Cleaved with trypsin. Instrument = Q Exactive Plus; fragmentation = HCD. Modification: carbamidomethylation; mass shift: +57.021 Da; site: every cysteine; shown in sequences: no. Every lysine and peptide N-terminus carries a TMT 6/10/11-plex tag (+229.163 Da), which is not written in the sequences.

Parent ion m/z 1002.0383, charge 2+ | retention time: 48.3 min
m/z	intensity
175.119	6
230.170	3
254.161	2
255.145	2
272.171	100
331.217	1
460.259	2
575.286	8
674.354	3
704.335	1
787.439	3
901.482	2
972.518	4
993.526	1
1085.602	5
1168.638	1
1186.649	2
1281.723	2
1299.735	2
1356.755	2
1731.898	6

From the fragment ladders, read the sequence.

Precursor neutral mass is 2002.062 Da (m/z 1002.0383, charge state 2+).

y ladder, read from the C-terminal end, beginning with water plus a proton (19.018):
y1 175.119: +156.101 = R
y2 272.171: +97.052 = P
y(n) 704.335: +432.164 = a gap, not read here
MH+ - last y ion: 1298.73 = a gap, not read here

b ions, from the N-terminus, starting at a proton (1.007):
b1 331.217: +330.210 = T with the terminal +229.16
b2 460.259: +129.042 = E
b3 575.286: +115.027 = D
b4 674.354: +99.068 = V
b5 787.439: +113.085 = L/I
b6 901.482: +114.043 = N
b7 972.518: +71.036 = A
b8 1085.602: +113.084 = L/I
b9 1186.649: +101.047 = T
b10 1299.735: +113.086 = L/I
b11 1356.755: +57.020 = G
b(n) 1731.898: +375.143 = a gap, not read here
Subtracting water and the last b ion from MH+: 253.16 = a gap that could be P + R

Together the steps give TEDVLNALTLG<gap 375.143>PR, with each open stretch written as its mass. Read L as L or I.

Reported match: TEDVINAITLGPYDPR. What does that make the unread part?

Gap 375.143 -> PYD (375.143)
The whole peptide comes to 2002.057 Da, against 2002.062 measured.

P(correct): 99%
What each peak is: y1 (175.12), cleaved tag (230.17), y2-H2O (254.16), y2-NH3 (255.15), y2 (272.17), b1 (331.22), b2 (460.26), b3 (575.29), b4 (674.35), y6 (704.34), b5 (787.44), b6 (901.48), b7 (972.52), precursor-NH3++ (993.53), b8 (1085.60), b9-H2O (1168.64), b9 (1186.65), b10-H2O (1281.72), b10 (1299.74), b11 (1356.76), b14 (1731.90)